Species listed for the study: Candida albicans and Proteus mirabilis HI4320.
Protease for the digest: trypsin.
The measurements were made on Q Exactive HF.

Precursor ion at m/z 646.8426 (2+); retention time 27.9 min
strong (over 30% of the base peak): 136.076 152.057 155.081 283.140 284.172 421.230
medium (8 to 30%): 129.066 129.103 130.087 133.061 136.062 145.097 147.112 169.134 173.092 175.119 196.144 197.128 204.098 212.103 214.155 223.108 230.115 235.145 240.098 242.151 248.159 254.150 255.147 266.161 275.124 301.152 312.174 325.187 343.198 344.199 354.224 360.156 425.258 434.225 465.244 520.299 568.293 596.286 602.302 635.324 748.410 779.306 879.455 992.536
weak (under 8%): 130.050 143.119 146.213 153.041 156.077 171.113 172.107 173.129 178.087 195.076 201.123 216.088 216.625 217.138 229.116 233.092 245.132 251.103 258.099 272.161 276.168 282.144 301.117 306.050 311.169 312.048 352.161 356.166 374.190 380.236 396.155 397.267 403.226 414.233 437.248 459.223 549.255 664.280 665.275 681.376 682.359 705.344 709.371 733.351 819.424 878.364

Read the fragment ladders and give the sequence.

Precursor (2+) at m/z 646.8426: neutral mass 1291.671 Da.

y ladder, read from the C-terminal end, beginning with water plus a proton (19.018):
y1 147.112: +128.094 = K
y2 284.172: +137.060 = H
y3 421.230: +137.058 = H
y4 520.299: +99.069 = V
y5 635.324: +115.025 = D
y6 748.410: +113.086 = L/I
y7 879.455: +131.045 = M
y8 992.536: +113.081 = L/I
MH+ - last y ion: 300.14 = a gap that may be H + Y, or N + W (this step gives no order)

The b ladder begins at 1.007 (a proton) and is read from the N-terminus:
b2 173.092: +172.085 = a gap that may be A + T (this step gives no order)
b3 301.152: +128.060 = Q
b4 414.233: +113.081 = L/I

Result: [172.085]QLMLDVHHK, incomplete where a mass is shown. Read L as L or I.

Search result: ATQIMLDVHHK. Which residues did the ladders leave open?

Gap 172.085 -> AT (172.085)
Its calculated mass is 1291.671 Da, and the precursor gives 1291.671.

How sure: confident
Peak identities:
129.103,y1-H2O
130.087,y1-NH3
145.097,a2
147.112,y1
155.081,b2-H2O
173.092,b2
266.161,y2-H2O
283.140,b3-H2O
284.172,y2
301.152,b3
325.187,TQI-H2O internal
343.198,TQI internal
352.161,DVH internal
360.156,MLD internal
374.190,VHH internal
414.233,b4
421.230,y3
459.223,MLDV internal
465.244,LDVH internal
520.299,y4
635.324,y5
748.410,y6
879.455,y7
992.536,y8